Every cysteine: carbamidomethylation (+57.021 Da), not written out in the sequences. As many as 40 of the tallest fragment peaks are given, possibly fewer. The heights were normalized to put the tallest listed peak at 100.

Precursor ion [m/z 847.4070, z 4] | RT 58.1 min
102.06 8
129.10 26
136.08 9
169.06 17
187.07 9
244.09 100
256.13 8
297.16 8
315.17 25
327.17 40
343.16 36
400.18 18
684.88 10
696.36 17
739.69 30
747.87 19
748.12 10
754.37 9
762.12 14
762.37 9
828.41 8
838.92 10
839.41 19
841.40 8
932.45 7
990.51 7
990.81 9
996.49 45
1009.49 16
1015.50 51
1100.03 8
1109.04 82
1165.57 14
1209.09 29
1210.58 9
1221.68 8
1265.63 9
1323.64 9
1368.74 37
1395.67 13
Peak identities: 102.06: a1, 129.10: y1-H2O, 169.06: b2-H2O, 187.07: b2, 244.09: b3, 256.13: internal-GPT, 315.17: a4, 343.16: b4, 400.18: b5, 696.36: y11++, 739.69: y18+++, 754.37: b22+++, 996.49: y16++, 1015.50: y27+++, 1100.03: y18-H2O++, 1109.04: y18++, 1165.57: y19++, 1209.09: y20++, 1265.63: y21++, 1323.64: b25++, 1395.67: b15
Shortlist:
- (ac)-SGGVGPTGSDISLPQEQEVDHKEQQEQHSLK (90%)
Formula: C141H224N42O55
Calculated mass: 3385.6022 Da
Cleavages seen: 12 of 30
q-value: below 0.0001

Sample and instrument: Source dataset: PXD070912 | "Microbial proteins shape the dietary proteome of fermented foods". The digest was prepared with trypsin. Data were collected with HCD fragmentation on Orbitrap Exploris 480.